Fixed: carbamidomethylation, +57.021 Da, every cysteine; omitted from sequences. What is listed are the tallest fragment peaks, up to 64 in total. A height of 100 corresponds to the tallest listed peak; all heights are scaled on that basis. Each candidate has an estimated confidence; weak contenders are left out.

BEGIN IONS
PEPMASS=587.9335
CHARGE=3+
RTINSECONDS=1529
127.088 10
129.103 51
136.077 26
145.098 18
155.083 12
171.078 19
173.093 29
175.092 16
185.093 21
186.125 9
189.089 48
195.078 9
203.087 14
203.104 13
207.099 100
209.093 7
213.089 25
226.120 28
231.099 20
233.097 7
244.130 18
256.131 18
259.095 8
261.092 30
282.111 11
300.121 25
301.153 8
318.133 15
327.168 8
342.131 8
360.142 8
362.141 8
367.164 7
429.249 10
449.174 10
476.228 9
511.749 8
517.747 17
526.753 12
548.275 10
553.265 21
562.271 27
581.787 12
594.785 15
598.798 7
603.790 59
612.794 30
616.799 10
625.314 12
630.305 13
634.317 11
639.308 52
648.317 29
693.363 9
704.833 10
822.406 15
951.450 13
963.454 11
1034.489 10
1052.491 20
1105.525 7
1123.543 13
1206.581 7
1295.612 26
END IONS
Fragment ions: 207.099 -> y2 | 244.130 -> b2 | 301.153 -> b3 | 429.249 -> b4 | 693.363 -> b6 | 822.406 -> b7 | 951.450 -> b8 | 476.228 -> b8++ | 1052.491 -> b9 | 526.753 -> b9++ | 1123.543 -> b10 | 562.271 -> b10++ | 612.794 -> b11++ | 1295.612 -> b12 | 648.317 -> b12++ | 189.089 -> y2-H2O | 318.133 -> y3-H2O | 449.174 -> y4-H2O | 226.120 -> b2-H2O | 1034.489 -> b9-H2O | 517.747 -> b9-H2O++ | 1105.525 -> b10-H2O | 553.265 -> b10-H2O++ | 1206.581 -> b11-H2O | 603.790 -> b11-H2O++ | 639.308 -> b12-H2O++ | 704.833 -> b13-H2O++ | 145.098 -> internal TA-CO | 155.083 -> internal TA-H2O | 173.093 -> internal TA | 175.092 -> internal AM-CO | 186.125 -> internal KG | 203.087 -> internal AM | 203.104 -> internal TE-CO | 213.089 -> internal TE-H2O | 231.099 -> internal TE | 233.097 -> internal ME-CO | 259.095 -> internal EE | 261.092 -> internal ME | 342.131 -> internal TEE-H2O | 360.142 -> internal TEE | 362.141 -> internal MET | 136.077 -> immonium Y
Rank 1: DKGKYTEETATAMETS, probability 0.99
Mods: none
Calculated monoisotopic mass: 1760.7775 Da
Precursor error: +0.7 ppm
Backbone bonds with an ion: 11 of 15
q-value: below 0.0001
Protein match: 60S ribosomal protein L26 (LOC113505833, A0A7E5WUF4)
Neutral mass: 1760.779 Da

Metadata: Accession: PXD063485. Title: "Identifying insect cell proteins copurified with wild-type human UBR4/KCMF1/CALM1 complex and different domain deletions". Taxon: Trichoplusia ni. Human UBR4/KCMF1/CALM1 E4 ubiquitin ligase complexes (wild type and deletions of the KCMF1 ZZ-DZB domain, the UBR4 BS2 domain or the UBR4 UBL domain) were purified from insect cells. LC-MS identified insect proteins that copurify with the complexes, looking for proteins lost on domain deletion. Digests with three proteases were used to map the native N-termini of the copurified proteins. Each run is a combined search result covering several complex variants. The sample: strain: High Five cells; material: purified recombinant human UBR4/KCMF1/CALM1 complex with copurified insect proteins; extract: HisTrap affinity and size-exclusion purification. Enzymatic digestion was performed using trypsin. MS instrument: Orbitrap Exploris 480 | fragmentation: HCD.